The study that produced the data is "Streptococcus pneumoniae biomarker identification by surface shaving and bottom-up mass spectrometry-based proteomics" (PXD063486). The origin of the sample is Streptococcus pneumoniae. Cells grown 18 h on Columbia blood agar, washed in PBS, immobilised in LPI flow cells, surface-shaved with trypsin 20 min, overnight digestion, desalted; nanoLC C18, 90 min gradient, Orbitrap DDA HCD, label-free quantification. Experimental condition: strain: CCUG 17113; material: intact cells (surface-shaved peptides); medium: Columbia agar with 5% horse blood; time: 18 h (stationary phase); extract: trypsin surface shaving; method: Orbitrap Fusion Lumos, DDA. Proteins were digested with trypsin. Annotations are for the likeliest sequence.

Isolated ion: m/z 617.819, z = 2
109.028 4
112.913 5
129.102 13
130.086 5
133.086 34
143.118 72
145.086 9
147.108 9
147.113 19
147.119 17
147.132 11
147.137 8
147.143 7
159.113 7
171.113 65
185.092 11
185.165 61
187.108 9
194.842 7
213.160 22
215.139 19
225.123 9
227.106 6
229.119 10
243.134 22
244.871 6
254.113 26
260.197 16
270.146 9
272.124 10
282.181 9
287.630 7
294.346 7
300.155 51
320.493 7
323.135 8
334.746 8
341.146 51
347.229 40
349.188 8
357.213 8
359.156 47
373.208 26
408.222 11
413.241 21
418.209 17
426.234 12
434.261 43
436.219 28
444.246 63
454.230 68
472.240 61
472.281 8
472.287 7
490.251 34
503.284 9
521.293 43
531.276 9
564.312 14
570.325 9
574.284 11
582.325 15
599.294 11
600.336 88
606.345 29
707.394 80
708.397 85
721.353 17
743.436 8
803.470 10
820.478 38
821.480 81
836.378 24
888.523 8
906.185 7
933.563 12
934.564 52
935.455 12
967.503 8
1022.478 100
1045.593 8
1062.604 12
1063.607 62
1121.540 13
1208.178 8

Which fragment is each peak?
{"y1": 147.113, "y3": 373.208, "y5": 574.284, "y6": 721.353, "y7": 836.378, "y8": 935.455, "y9": 1022.478, "y10": 1121.540, "b2": 213.160, "y1-H2O": 129.102, "y1-NH3": 130.086, "b3-H2O": 282.181, "a2": 185.165}

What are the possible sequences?
#1 IVSVDFSNPEK	99%
Probably co-isolated: AVELITSTATVK, charge 2, m/z 616.86; its peaks: b2 171.113, b3 300.155, y3 347.229, b4 413.241, y6 606.345, y7 707.394, y8 820.478, y9 933.563, y10 1062.604